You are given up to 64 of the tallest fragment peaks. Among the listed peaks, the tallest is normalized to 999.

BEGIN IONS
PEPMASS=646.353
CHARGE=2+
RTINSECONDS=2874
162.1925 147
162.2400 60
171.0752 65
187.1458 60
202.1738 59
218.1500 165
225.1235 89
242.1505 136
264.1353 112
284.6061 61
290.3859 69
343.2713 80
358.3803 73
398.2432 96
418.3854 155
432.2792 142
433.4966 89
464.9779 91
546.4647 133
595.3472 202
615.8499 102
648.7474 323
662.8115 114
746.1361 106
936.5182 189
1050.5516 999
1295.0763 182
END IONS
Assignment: LQNNNIYTIAK (0.99)
Modified residues: none
Elemental formula: C57H94N16O18
Matched intensity: 47%
Backbone bonds with an ion: 5 of 10
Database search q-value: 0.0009
Observed mass: 1290.691 Da
Residues the ladder does not order: L1-Q2, N4-I6, T8-I9, A10-K11
Matched peaks:
1050.5516 → y9
595.3472 → y5
936.5182 → y8
218.1500 → y2
432.2792 → y4
242.1505 → b2
225.1235 → b2-NH3

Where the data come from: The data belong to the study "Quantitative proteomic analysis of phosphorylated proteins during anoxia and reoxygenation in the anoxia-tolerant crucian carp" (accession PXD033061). Sample origin: Carassius carassius. The sample: material: brain; extract: phosphopeptides (TiO2 enrichment). The digesting enzyme was trypsin. Which instrument? Q Exactive.